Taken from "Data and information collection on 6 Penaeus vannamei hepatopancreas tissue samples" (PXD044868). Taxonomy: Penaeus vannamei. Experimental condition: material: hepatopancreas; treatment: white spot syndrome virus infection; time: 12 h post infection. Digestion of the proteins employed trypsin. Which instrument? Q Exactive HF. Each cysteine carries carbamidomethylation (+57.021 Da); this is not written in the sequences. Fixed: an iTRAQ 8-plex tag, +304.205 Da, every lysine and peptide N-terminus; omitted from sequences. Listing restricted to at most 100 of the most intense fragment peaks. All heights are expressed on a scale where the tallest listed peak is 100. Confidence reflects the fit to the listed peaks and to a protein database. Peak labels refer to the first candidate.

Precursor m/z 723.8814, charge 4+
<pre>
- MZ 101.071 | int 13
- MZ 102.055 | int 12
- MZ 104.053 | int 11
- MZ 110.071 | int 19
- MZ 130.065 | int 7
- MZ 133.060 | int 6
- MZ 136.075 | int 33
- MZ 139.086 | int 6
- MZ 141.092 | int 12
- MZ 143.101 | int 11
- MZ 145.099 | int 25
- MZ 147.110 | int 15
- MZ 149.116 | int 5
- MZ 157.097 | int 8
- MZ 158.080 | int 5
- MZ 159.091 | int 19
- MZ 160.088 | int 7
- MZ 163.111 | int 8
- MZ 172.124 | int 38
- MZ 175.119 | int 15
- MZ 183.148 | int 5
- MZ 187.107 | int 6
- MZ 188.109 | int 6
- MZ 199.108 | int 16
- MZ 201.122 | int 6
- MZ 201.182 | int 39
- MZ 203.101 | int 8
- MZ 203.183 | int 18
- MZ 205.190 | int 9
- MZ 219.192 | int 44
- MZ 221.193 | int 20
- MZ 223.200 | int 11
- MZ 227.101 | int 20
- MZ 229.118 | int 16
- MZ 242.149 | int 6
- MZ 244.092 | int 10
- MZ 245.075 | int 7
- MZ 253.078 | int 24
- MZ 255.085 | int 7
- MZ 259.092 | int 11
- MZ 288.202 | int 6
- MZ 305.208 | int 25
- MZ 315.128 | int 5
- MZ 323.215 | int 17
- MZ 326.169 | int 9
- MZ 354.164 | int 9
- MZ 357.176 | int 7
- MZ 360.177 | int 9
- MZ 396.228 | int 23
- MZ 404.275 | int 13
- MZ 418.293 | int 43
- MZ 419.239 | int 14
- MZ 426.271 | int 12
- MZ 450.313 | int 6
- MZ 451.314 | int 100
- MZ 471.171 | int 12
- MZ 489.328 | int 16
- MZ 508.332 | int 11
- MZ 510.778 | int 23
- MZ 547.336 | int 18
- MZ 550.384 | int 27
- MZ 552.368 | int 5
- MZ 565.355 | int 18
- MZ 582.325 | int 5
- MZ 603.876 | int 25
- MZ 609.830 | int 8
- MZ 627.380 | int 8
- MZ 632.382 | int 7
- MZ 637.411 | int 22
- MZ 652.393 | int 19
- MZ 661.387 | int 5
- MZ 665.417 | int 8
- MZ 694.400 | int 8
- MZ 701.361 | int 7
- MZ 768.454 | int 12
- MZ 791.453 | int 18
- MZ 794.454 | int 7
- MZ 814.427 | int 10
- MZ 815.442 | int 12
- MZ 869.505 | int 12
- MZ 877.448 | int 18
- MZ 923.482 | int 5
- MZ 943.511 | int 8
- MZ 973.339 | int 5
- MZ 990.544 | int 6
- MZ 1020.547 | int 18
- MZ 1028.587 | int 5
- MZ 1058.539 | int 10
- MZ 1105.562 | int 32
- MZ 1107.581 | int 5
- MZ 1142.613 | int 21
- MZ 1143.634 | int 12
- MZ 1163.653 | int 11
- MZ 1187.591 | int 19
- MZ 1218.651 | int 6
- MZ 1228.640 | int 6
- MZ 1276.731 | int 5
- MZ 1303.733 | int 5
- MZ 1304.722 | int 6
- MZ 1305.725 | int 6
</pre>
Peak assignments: 451.314 y1; 418.293 b1; 1105.562 b8; 550.384 y2; 510.778 y6²⁺; 1020.547 y6; 547.336 b2; 877.448 b6; 101.071 immonium Q; 102.055 immonium E; 471.171 PEED internal; 244.092 EGG internal; 665.417 y3; 794.454 y4; 357.176 DLQ internal; 1218.651 b9; 990.544 b7; 661.387 b4; 315.128 DQA internal; 923.482 y5; 1107.581 y17-H2O²⁺
Matches:
- LEGGTDLDLQVLDQAPEEDVK | 90%
Elemental formula: C111[13C]14H206N30[15N]2O45
Calculated mass: 2891.5225 Da
Share of listed intensity explained: 27%
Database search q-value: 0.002
Precursor neutral mass: 2891.496 Da
Likely interfering peptide: LAYYQDELTMSVK [z=3] - 489.328 b2; 637.411 y3; 652.393 b3; 768.454 y4; 869.505 y5; 943.511 b5; 1058.539 b6; 1187.591 b7